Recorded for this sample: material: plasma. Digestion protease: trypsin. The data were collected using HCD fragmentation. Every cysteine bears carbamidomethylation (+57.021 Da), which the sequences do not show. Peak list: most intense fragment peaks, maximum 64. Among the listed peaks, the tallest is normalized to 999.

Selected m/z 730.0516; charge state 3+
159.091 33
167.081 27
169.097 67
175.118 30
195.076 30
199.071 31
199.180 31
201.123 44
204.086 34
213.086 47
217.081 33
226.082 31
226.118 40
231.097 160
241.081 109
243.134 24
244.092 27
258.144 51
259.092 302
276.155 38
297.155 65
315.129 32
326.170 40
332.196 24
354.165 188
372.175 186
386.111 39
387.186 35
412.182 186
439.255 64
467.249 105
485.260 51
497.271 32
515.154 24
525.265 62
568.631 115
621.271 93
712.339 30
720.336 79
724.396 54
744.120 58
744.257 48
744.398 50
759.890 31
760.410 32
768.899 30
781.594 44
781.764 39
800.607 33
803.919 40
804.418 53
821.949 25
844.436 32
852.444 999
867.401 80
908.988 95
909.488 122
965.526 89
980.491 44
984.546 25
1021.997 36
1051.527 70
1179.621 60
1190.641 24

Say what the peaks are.
- y2, 276.155
- y5, 621.271
- y6, 720.336
- y7, 867.401
- y8, 980.491
- y9, 1051.527
- y10, 1179.621
- y14++, 803.919
- y15++, 852.444
- y16++, 908.988
- y17++, 965.526
- b2, 259.092
- b3, 372.175
- b4, 485.260
- y2-H2O, 258.144
- y3-H2O, 387.186
- y13-NH3++, 759.890
- b2-H2O, 241.081
- b3-H2O, 354.165
- b4-H2O, 467.249
- b11-H2O, 1190.641
- a2, 231.097
- internal-PA, 169.097
- internal-SE-H2O, 199.071
- internal-SE, 217.081
- internal-EL, 243.134
- internal-QD, 244.092
- internal-PAQ, 297.155
- internal-AQD, 315.129
- internal-ALF, 332.196
- internal-PAQD, 412.182
- internal-PAQDI, 525.265
- y14++ 13C, 804.418
- y16++ 13C, 909.488

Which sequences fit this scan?
EELLPAQDIKALFVSEEEK (high)

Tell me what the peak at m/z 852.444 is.
m/z 852.444 represents y15++, namely the last 15 residues (PAQDIKALFVSEEEK), charge 2+.